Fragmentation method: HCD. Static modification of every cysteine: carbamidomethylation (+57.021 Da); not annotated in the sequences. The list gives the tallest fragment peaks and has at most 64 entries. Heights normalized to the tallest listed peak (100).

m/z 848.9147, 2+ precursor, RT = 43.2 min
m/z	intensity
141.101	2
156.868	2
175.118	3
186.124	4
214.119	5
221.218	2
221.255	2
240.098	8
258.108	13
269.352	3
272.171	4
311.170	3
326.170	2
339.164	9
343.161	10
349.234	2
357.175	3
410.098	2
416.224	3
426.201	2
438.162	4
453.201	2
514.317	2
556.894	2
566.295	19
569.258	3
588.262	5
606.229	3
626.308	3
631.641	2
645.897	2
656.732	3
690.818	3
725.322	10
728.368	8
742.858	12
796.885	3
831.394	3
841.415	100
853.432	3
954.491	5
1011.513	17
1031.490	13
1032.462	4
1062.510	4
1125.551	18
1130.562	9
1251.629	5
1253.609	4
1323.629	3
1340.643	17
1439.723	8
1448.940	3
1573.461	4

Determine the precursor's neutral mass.
(m/z − 1.00728) × 2 = 1695.815 Da.

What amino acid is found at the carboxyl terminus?
R = arginine.

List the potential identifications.
EQVSQNGLPAEQGSPR [confident]

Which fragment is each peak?
841.415 is y8; 1125.551 is y11; 1340.643 is y13; 1011.513 is y10; 258.108 is b2; 725.322 is b7-18; 339.164 is b3-18; 240.098 is b2-18; 1439.723 is y14; 954.491 is y9; 1253.609 is y12; 272.171 is y2; 357.175 is b3; 1323.629 is y13-17; 416.224 is y4; 175.118 is y1; 426.201 is b4-18

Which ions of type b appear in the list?
b2 and b3.

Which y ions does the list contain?
y1, y2, y4, y8, y9, y10, y11, y12, y13 and y14.

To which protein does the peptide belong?
Spectrin beta chain, non-erythrocytic 1 (SPTBN1, Q01082), residues 2125 to 2140.

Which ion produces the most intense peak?
The peak at m/z 841.415 belongs to y8, i.e. the last 8 residues (PAEQGSPR), charge 1+.